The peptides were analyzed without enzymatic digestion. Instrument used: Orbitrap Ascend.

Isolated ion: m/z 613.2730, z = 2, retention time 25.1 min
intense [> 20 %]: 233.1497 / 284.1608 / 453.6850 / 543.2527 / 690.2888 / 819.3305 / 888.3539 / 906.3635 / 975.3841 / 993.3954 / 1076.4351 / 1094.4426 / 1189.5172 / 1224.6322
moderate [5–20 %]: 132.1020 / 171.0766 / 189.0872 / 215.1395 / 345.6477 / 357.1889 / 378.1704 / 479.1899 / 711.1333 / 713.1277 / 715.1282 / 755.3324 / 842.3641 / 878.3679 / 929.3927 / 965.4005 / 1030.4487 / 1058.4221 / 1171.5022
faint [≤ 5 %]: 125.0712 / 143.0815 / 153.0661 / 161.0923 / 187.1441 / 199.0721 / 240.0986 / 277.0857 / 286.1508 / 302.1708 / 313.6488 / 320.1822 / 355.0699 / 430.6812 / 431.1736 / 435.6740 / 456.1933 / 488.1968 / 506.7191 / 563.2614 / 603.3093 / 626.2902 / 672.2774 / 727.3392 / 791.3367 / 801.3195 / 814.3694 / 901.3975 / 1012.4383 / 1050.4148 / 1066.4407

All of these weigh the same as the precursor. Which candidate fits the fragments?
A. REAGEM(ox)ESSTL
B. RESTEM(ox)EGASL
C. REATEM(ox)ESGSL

A

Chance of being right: 0.99
Fragment ions: {"132.1020": "y(1)", "233.1497": "y(2)", "320.1822": "y(3)", "286.1508": "b(2)", "357.1889": "b(3)", "543.2527": "b(5)", "690.2888": "b(6)", "345.6477": "b(6)^2", "819.3305": "b(7)", "906.3635": "b(8)", "453.6850": "b(8)^2", "993.3954": "b(9)", "1094.4426": "b(10)", "215.1395": "y(2)-18", "302.1708": "y(3)-18", "626.2902": "b(6)-64", "672.2774": "b(6)-18", "755.3324": "b(7)-64", "801.3195": "b(7)-18", "842.3641": "b(8)-64", "888.3539": "b(8)-18", "929.3927": "b(9)-64", "975.3841": "b(9)-18", "488.1968": "b(9)-18^2", "1030.4487": "b(10)-64", "1076.4351": "b(10)-18", "791.3367": "a(7)", "878.3679": "a(8)", "965.4005": "a(9)", "1066.4407": "a(10)", "161.0923": "internal-ST-28", "171.0766": "internal-ST-18", "189.0872": "internal-ST", "277.0857": "internal-EM(ox)"}